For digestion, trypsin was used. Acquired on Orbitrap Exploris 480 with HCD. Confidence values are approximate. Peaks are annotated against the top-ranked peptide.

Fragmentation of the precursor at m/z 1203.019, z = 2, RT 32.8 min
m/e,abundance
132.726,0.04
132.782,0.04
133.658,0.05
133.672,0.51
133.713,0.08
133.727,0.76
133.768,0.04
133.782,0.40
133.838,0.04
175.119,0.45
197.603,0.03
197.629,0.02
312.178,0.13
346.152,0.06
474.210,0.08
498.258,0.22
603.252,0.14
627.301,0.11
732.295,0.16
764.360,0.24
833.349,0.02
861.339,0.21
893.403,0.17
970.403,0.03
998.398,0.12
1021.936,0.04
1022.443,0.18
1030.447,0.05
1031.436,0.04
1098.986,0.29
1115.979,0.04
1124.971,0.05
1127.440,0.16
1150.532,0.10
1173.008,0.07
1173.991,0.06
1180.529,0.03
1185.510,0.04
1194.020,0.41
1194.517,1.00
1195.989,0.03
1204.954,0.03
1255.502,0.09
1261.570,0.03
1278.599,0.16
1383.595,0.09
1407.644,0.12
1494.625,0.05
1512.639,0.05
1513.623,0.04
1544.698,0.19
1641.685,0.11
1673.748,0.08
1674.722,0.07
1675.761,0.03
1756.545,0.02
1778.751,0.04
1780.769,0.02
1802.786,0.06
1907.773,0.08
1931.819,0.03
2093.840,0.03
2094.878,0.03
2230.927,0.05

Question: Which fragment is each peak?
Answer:
175.119: y1
312.178: y2
498.258: y3
627.301: y4
764.360: y5
893.403: y6
1022.443: y7
1150.532: y8
1278.599: y9
1407.644: y10
1544.698: y11
1673.748: y12
1802.786: y13
1931.819: y14
1030.447: y15++
1098.986: y16++
346.152: b3
474.210: b4
603.252: b5
732.295: b6
861.339: b7
998.398: b8
1127.440: b9
1255.502: b10
1383.595: b11
1512.639: b12
1641.685: b13
1778.751: b14
1907.773: b15
2230.927: b17
1261.570: y9-NH3
1021.936: y15-NH3++
1494.625: b12-H2O
833.349: a7
970.403: a8
1194.020: precursor-H2O++
1194.517: precursor-NH3++

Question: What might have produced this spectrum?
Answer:
1. (-17.03)-QPHQEEEHEQKEEHEWHR (99%)

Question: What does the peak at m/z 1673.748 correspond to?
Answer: m/z 1673.748 is assigned as y12, that is, the last 12 residues (EHEQKEEHEWHR), charge 1+.

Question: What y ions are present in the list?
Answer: y1, y2, y3, y4, y5, y6, y7, y8, y9, y10, y11, y12, y13, y14, y15 and y16.

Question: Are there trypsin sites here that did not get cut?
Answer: 1, on the C-terminal side of K11.

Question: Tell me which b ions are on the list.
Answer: b3, b4, b5, b6, b7, b8, b9, b10, b11, b12, b13, b14, b15 and b17.